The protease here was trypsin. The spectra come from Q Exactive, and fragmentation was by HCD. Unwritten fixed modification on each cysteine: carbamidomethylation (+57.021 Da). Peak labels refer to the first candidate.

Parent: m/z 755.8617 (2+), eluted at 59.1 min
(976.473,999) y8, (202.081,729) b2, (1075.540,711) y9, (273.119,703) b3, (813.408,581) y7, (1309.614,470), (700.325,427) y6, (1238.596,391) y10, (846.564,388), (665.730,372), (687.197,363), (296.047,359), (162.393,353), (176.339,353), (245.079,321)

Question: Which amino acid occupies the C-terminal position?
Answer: It is lysine (K).

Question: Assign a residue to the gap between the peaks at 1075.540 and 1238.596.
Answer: The gap comes to 163.056. The residue that fits is tyrosine (Y), residue mass 163.063.

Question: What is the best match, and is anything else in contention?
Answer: NSAYVYLHTEGEK, 99%

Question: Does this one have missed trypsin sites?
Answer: It has none.

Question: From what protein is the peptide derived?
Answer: Beta sliding clamp (dnaN, O67725), residues 82 to 94.

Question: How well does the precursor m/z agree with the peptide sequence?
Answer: Theoretical m/z = 755.8623, thus error = -0.7 ppm.